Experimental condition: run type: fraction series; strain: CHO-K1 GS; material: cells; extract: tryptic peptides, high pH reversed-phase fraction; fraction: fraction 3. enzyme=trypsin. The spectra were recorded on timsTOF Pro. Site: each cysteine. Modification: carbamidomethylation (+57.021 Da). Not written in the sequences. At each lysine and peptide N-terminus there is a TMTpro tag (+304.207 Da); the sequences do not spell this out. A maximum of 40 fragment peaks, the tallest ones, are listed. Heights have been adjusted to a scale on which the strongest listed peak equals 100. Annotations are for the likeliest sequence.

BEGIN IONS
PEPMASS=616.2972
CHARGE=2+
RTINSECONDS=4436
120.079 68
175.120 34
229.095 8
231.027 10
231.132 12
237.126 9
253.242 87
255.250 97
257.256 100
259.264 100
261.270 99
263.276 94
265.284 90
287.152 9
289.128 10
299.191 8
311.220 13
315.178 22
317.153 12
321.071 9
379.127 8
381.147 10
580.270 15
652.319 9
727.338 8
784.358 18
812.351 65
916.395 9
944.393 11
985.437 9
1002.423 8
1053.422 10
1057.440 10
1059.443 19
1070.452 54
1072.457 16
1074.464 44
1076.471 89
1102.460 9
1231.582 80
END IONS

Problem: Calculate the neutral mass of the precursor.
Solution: 1230.580 Da, i.e. (m/z − 1.00728) × 2.

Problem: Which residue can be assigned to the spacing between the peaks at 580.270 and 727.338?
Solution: The residue matching the gap of 147.068 is phenylalanine (F), residue mass 147.068.

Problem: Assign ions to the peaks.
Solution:
m/z 175.120: y1
m/z 652.319: y5
m/z 812.351: y6
m/z 580.270: b2
m/z 727.338: b3
m/z 784.358: b4
m/z 944.393: b5
m/z 916.395: a5
m/z 1231.582: precursor
m/z 120.079: F immonium

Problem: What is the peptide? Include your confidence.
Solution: DCFGCLR
Chance of being right: 0.99

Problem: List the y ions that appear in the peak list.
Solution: y1, y5 and y6.

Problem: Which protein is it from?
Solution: Barrier-to-autointegration factor (Banf1, G3I2F5), residues 76 to 82; number of other genes with the same peptide: 1.

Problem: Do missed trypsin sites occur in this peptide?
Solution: Missed sites: 0.

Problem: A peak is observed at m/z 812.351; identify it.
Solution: m/z 812.351 is y6: the last 6 residues (CFGCLR), charge 1+.